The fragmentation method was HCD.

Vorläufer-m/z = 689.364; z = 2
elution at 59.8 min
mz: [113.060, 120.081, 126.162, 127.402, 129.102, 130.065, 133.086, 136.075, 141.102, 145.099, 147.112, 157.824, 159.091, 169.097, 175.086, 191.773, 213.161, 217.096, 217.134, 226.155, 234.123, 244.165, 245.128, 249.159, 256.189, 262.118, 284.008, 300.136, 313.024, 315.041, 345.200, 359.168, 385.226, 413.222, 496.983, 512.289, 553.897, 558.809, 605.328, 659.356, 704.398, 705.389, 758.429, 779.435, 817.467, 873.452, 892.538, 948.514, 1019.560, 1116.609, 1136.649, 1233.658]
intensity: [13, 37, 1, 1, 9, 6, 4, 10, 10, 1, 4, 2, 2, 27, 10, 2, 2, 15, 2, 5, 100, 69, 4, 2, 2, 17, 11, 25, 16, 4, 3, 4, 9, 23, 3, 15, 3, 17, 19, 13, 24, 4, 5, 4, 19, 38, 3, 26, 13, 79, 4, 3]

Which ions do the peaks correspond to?
147.11 is y1; 244.17 is y2; 605.33 is y5; 704.40 is y6; 948.51 is y8; 1019.56 is y9; 1116.61 is y10; 558.81 is y10++; 262.12 is b2; 359.17 is b3; 129.10 is y1-H2O; 226.16 is y2-H2O; 234.12 is a2; 141.10 is internal PA-CO; 169.10 is internal PA; 213.16 is internal IV; 217.13 is internal FP-CO; 245.13 is internal FP; 300.14 is internal PAM; 413.22 is internal PAMI; 512.29 is internal PAMIV; 659.36 is internal PAMIVF; 120.08 is immonium F

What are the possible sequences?
NFPAMIVFVDPK
Confidence: 99%
Could also be: none found

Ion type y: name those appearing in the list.
y1, y2, y5, y6, y8, y9 and y10.